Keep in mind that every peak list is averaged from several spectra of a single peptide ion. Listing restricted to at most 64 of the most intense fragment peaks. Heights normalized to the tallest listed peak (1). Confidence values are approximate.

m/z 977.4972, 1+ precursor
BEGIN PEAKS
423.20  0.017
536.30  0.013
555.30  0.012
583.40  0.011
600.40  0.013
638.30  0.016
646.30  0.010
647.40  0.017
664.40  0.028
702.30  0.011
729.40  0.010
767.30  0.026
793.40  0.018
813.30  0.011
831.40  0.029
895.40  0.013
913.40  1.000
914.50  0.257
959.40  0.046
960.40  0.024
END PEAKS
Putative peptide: LAEQLM[Oxidation]EK (strong, 90%)
Modifications: oxidation on M6
Molecular formula: C41H72N10O15S
Cleavages seen: 2 of 7
Protein's organism: Gallus gallus
Residues the ladder does not order: L1-E3, Q4-E7
Annotated peaks:
mz,ion
664.40,y5
831.40,b7
959.40,parent-H2O

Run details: Species sampled: Gallus gallus. Peptide fragmentation: CID. MS2 resolution: low (0.5 m/z tolerance).